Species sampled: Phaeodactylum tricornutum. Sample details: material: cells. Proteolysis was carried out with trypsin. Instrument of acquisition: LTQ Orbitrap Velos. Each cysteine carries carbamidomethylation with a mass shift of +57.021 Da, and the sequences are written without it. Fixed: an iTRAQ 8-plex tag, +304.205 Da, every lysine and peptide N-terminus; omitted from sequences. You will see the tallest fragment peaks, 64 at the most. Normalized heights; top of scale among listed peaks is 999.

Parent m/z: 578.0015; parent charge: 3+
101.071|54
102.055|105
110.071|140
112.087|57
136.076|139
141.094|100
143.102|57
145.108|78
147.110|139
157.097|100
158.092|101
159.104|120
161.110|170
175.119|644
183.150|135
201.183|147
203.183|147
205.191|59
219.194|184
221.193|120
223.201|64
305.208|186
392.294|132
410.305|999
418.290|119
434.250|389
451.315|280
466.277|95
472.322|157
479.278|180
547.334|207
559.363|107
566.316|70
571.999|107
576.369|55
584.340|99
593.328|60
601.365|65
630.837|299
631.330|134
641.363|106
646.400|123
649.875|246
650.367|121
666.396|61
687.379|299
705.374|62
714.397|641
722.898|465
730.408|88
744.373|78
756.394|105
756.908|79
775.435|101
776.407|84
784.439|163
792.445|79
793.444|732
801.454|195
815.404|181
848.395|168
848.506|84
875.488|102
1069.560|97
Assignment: EIVERAEQ[Deamidated]LAIR - high
Monoisotopic mass: 1730.9834 Da | Matched intensity: 45% | Backbone bonds with an ion: 11 of 11 | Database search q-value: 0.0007 | Protein's organism: Phaeodactylum tricornutum | Observed mass: 1730.983 Da
Annotation:
  102.06 immonium E
  112.09 immonium R-NH3
  158.09 y_1-NH3
  175.12 y_1
  434.25 b_1
  466.28 b_5++
  472.32 y_4
  479.28 y_8++
  547.33 b_2
  566.32 b_7++
  572.00 precursor-H2O+++
  584.34 y_5-NH3
  593.33 y_10++
  601.37 y_5
  630.84 b_8++
  641.36 y_11-NH3++
  646.40 b_3
  649.88 y_11++
  687.38 b_9++
  714.40 b_10-NH3++
  722.90 b_10++
  730.41 y_6
  775.44 b_4
  801.45 y_7
  1069.56 y_9-NH3